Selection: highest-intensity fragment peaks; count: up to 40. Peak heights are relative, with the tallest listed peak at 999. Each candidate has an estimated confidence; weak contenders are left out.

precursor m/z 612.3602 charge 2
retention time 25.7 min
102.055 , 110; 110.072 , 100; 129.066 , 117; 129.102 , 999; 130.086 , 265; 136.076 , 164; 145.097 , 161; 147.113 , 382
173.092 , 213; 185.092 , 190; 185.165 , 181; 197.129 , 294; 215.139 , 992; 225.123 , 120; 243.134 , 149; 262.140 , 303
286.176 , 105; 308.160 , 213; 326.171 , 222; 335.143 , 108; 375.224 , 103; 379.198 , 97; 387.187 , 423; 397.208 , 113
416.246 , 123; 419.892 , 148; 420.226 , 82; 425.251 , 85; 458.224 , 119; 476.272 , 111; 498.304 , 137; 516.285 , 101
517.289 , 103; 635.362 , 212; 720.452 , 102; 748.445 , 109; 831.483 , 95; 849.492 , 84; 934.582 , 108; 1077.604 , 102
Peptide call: VLERHITLDK
Match probability: 0.99
Not ruled out: none in contention
Mods: none | Formula: C54H94N16O16 | Calculated monoisotopic mass: 1222.7034 Da | Cleavages seen: 6 of 9 | Protein match: N-acetylneuraminate-9-phosphate synthase (Nans, Q99J77) | Position in protein: 234-243
Fragment matches: 102.055 immonium E | 110.072 immonium H | 129.102 y1-H2O | 130.086 y1-NH3 | 147.113 y1 | 185.165 a2 | 262.140 y2 | 286.176 y5-H2O^2+ | 375.224 y3 | 416.246 b7-H2O^2+ | 425.251 b7^2+ | 476.272 y4 | 498.304 b4 | 635.362 b5 | 720.452 a6 | 748.445 b6 | 831.483 b7-H2O | 849.492 b7 | 1077.604 b9

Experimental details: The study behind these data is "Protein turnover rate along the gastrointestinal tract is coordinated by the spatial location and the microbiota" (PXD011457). The sample was obtained from Mus musculus. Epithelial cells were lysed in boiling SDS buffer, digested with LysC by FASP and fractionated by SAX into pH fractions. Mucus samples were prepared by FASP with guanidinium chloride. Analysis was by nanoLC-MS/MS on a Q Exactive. Recorded for this sample: fraction: SAX fraction pH 11. How were the ions fragmented? By HCD.